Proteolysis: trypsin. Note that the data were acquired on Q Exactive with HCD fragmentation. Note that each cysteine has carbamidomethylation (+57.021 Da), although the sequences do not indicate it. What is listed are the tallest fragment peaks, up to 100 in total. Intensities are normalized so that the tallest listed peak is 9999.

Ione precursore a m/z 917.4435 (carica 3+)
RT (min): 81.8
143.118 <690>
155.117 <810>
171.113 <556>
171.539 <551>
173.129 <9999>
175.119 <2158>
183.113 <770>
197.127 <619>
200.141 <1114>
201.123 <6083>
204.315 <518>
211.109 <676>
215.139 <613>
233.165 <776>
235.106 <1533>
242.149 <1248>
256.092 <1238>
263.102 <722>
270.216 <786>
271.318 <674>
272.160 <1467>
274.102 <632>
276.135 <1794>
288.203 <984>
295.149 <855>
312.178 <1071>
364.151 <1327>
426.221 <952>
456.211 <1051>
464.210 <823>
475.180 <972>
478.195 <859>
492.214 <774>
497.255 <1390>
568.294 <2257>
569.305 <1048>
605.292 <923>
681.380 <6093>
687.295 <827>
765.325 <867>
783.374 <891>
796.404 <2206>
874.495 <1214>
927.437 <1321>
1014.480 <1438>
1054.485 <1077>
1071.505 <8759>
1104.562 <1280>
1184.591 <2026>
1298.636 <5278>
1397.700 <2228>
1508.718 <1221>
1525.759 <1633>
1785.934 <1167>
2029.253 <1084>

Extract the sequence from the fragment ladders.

Since the precursor at m/z 917.4435 has charge 3+, its neutral mass is 2749.309 Da.

y fragments, read from the C-terminus, starting with one water and one proton (19.018):
y1 175.119: +156.101 = R
y2 312.178: +137.059 = H
y3 426.221: +114.043 = N
y4 497.255: +71.034 = A
y5 568.294: +71.039 = A
y6 681.380: +113.086 = L/I
y7 796.404: +115.024 = D
y8 927.437: +131.033 = M
y9 1014.480: +87.043 = S
y10 1071.505: +57.025 = G
y11 1184.591: +113.086 = L/I
y12 1298.636: +114.045 = N
y13 1397.700: +99.064 = V
y14 1525.759: +128.059 = Q
Delta mass, final y ion to intact peptide (MH+): 1224.56 = residues not identified by this step

The b ions, taken from the N-terminus, build up from a proton (1.007):
b2 201.123: +200.116 = a gap that may be L/I + S, or T + V (this step gives no order)
b3 272.160: +71.037 = A

The complement of y 1525.759 lies 953.40 from b 272.160: residues not identified by this step

Reading, N- to C-terminus: [gap 200.116]A[gap 953.40]QVNLGSMDLAANHR (unresolved stretches are given as masses). Leu and Ile weigh the same, so both are written L.

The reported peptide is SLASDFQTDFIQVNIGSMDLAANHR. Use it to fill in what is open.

The gap of 200.116 is SL, calculated 200.116.
The gap of 953.40 is SDFQTDFI, calculated 953.413.
Total: 2749.313 Da calculated, 2749.309 Da from the precursor.

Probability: 0.99
Assignments:
175.119  y1
312.178  y2
426.221  y3
497.255  y4
568.294  y5
681.380  y6
796.404  y7
927.437  y8
1014.480  y9
1071.505  y10
1184.591  y11
1298.636  y12
1397.700  y13
1525.759  y14
1785.934  y16
201.123  b2
272.160  b3
295.149  y2-NH3
276.135  y5-NH3++
1054.485  y10-NH3
1508.718  y14-NH3
183.113  b2-H2O
456.211  b5-H2O
173.129  a2
143.118  internal-IG-CO
171.113  internal-IG
235.106  internal-DF-CO
242.149  internal-IQ
256.092  internal-ASD-H2O
263.102  internal-DF
274.102  internal-ASD
364.151  internal-TDF
478.195  internal-SDFQ